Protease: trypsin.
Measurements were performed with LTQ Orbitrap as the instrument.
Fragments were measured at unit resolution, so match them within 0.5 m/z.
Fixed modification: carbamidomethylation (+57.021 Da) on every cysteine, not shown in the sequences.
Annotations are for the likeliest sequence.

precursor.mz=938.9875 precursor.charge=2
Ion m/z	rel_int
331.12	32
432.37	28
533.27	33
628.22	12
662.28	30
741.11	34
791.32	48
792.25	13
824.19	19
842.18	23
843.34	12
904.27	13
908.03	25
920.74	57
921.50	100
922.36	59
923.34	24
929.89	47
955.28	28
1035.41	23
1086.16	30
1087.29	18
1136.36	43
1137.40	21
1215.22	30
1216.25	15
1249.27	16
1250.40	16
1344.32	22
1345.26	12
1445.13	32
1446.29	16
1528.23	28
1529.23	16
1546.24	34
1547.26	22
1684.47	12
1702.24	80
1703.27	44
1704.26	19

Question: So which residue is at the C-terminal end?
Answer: Arginine (R)

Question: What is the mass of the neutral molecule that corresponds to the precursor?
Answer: The expression (m/z − 1.00728) × 2 evaluates to 1875.960 Da.

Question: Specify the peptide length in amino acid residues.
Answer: 18 amino acid residues.

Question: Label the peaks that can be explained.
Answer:
- 331.12: y3 +GVR
- 432.37: y4 +T
- 533.27: y5 +T
- 662.28: y6 +E
- 791.32: y7 +E
- 1035.41: y9 +LM
- 1136.36: y10 +T
- 1249.27: y11 +I
- 628.22: b7
- 741.11: b8 +I
- 842.18: b9 +T
- 955.28: b10 +L
- 904.27: y8-H2O
- 824.19: b9-H2O
- 929.89: precursor-H2O 2+
- 792.25: y7 iso1
- 843.34: b9 iso1
- 1137.40: y10 iso1

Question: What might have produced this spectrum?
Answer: GVTEAGLITLMEETTGVR (secure)

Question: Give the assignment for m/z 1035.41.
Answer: Peak at m/z 1035.41, assigned y9: the last 9 residues (LMEETTGVR), charge 1+.

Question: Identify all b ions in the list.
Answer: b7, b8, b9 and b10.

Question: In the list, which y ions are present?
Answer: y3, y4, y5, y6, y7, y9, y10 and y11.

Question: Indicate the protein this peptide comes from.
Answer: PDZ domain-containing protein (GJQ57_23905, A0A7X2HS91, Ralstonia pickettii), residues 447 to 464 (shared; other genes: 2).